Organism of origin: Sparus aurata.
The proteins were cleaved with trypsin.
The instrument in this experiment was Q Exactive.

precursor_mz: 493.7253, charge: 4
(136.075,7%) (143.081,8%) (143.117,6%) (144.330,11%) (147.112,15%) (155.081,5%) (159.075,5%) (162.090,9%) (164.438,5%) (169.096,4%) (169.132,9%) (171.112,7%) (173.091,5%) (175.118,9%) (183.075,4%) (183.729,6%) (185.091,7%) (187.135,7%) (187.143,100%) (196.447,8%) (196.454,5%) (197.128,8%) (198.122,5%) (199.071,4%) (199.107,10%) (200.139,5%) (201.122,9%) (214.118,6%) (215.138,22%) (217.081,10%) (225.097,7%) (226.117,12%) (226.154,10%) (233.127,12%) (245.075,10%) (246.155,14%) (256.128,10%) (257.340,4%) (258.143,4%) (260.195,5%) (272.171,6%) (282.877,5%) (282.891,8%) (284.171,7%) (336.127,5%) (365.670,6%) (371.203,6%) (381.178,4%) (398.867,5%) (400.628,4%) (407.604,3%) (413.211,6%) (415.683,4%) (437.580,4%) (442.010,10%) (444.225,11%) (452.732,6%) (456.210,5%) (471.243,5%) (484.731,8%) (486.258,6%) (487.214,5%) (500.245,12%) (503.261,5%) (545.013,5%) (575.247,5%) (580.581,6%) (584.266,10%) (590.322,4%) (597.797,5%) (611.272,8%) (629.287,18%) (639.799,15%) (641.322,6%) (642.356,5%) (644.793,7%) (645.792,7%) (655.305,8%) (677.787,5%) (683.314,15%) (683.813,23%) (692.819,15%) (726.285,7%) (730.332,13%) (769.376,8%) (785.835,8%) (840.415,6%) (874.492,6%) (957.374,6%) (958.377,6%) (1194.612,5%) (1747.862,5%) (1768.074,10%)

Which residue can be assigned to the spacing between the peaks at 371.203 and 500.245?
Taking the difference yields 129.042, in agreement with glutamate (E), residue mass 129.043.

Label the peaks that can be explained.
147.112 -> y_1, 187.143 -> a_2, 197.128 -> b_2-H2O, 215.138 -> b_2, 284.171 -> y_2, 365.670 -> y_6++, 371.203 -> y_3, 487.214 -> y_9++, 500.245 -> y_4, 584.266 -> PKEGGD internal, 611.272 -> y_5-H2O, 629.287 -> y_5, 683.813 -> y_13-H2O++, 692.819 -> y_13++, 730.332 -> y_6

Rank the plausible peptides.
* TLEDEPKEGGDATEESHK, very high

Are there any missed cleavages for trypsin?
1 (after K7).